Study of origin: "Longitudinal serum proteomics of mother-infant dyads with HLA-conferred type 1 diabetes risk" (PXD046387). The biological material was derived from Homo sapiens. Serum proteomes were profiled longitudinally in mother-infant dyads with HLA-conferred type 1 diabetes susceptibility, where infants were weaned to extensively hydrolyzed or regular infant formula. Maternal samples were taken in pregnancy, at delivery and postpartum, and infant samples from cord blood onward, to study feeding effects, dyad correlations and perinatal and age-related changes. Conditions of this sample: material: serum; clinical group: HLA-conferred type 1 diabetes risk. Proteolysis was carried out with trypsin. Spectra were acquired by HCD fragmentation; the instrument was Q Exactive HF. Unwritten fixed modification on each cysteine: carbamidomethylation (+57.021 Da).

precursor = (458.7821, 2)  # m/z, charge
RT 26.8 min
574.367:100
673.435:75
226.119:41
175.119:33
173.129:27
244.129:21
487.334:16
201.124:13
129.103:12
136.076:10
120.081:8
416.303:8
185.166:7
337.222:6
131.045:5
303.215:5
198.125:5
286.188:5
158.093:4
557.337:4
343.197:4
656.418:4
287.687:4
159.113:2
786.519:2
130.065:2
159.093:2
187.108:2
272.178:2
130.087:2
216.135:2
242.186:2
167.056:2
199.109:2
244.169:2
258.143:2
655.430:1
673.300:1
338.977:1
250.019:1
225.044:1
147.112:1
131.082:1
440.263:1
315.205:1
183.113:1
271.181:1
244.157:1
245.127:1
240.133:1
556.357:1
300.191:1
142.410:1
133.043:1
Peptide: [+43.0058]-SIVSALKR 90%
Modified residues: carbamylation on the N-terminus
Elemental formula: C39H73N13O12
Theoretical neutral mass: 915.5502 Da
Precursor mass error: -0.6 ppm
Backbone bonds with an ion: 6 of 7
Protein match: Complement C5 (C5, P01031)
Order not shown by the fragments: A5-L6
Annotation: {"175.12": "y1+", "303.22": "y2+", "487.33": "y4+", "244.17": "y4++", "574.37": "y5+", "287.69": "y5++", "673.44": "y6+", "337.22": "y6++", "786.52": "y7+", "131.05": "b1+", "244.13": "b2+", "343.20": "b3+", "158.09": "y1-NH3+", "286.19": "y2-NH3+", "556.36": "y5-H2O+", "557.34": "y5-NH3+", "655.43": "y6-H2O+", "226.12": "b2-H2O+", "216.14": "a2+", "315.21": "a3+", "159.11": "VS-CO internal", "187.11": "VS internal", "240.13": "VSA-H2O internal", "242.19": "LK internal", "258.14": "VSA internal", "300.19": "IVS internal"}